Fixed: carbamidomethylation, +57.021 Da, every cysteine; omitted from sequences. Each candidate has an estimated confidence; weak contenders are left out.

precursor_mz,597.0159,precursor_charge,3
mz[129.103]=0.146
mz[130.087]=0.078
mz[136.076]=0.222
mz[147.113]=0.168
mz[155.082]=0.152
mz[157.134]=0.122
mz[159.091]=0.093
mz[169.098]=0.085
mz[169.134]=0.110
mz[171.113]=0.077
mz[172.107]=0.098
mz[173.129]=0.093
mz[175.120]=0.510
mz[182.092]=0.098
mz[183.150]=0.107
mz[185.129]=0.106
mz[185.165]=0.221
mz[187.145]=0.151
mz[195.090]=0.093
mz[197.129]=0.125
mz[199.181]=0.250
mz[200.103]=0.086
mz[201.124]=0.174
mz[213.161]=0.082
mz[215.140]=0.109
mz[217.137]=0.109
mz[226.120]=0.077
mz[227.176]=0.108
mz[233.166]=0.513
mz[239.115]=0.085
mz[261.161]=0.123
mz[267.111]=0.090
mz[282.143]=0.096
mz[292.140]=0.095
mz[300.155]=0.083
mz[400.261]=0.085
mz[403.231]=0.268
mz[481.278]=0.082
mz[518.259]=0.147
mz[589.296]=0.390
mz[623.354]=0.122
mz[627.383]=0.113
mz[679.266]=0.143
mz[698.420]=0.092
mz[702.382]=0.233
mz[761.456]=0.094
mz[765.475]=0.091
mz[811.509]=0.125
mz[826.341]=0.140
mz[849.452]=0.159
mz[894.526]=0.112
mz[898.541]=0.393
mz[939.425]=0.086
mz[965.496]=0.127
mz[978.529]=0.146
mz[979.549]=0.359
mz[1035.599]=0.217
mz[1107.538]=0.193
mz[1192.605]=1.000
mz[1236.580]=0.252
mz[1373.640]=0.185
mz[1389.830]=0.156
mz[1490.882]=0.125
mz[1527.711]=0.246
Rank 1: QAVTGALLHSLAGGLGPVK
Certainty: near certain
Other contenders: none found
Calculated monoisotopic mass: 1788.0258 Da; Protein: ATP-binding protein (SRIMR7_14825, A0ABY3Z4N2); Protein positions: 55-73; Neutral mass: 1788.026 Da
Peak assignments:
mz[129.103]=0.146 = y1-H2O
mz[130.087]=0.078 = y1-NH3
mz[136.076]=0.222 = ?
mz[147.113]=0.168 = y1
mz[155.082]=0.152 = ?
mz[157.134]=0.122 = ?
mz[159.091]=0.093 = ?
mz[169.098]=0.085 = ?
mz[169.134]=0.110 = ?
mz[171.113]=0.077 = ?
mz[172.107]=0.098 = a2
mz[173.129]=0.093 = ?
mz[175.120]=0.510 = ?
mz[182.092]=0.098 = b2-H2O
mz[183.150]=0.107 = ?
mz[185.129]=0.106 = ?
mz[185.165]=0.221 = ?
mz[187.145]=0.151 = ?
mz[195.090]=0.093 = ?
mz[197.129]=0.125 = ?
mz[199.181]=0.250 = ?
mz[200.103]=0.086 = b2
mz[201.124]=0.174 = ?
mz[213.161]=0.082 = ?
mz[215.140]=0.109 = ?
mz[217.137]=0.109 = ?
mz[226.120]=0.077 = ?
mz[227.176]=0.108 = ?
mz[233.166]=0.513 = ?
mz[239.115]=0.085 = ?
mz[261.161]=0.123 = ?
mz[267.111]=0.090 = ?
mz[282.143]=0.096 = b3-NH3
mz[292.140]=0.095 = ?
mz[300.155]=0.083 = ?
mz[400.261]=0.085 = y4
mz[403.231]=0.268 = ?
mz[481.278]=0.082 = ?
mz[518.259]=0.147 = ?
mz[589.296]=0.390 = ?
mz[623.354]=0.122 = b7-H2O
mz[627.383]=0.113 = y7
mz[679.266]=0.143 = ?
mz[698.420]=0.092 = y8
mz[702.382]=0.233 = ?
mz[761.456]=0.094 = ?
mz[765.475]=0.091 = ?
mz[811.509]=0.125 = y9
mz[826.341]=0.140 = ?
mz[849.452]=0.159 = ?
mz[894.526]=0.112 = ?
mz[898.541]=0.393 = y10
mz[939.425]=0.086 = ?
mz[965.496]=0.127 = ?
mz[978.529]=0.146 = b10
mz[979.549]=0.359 = ?
mz[1035.599]=0.217 = y11
mz[1107.538]=0.193 = ?
mz[1192.605]=1.000 = ?
mz[1236.580]=0.252 = ?
mz[1373.640]=0.185 = ?
mz[1389.830]=0.156 = y15
mz[1490.882]=0.125 = y16
mz[1527.711]=0.246 = ?

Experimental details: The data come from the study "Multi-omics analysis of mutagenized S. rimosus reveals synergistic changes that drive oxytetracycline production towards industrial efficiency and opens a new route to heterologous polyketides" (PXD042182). Derived from Streptomyces rimosus subsp. rimosus. Sample conditions: material: cells. Enzymatic digestion was performed using trypsin. Which instrument? Q Exactive HF. Fragment m/z values are singly charged equivalents where a charge could be assigned, and as recorded otherwise.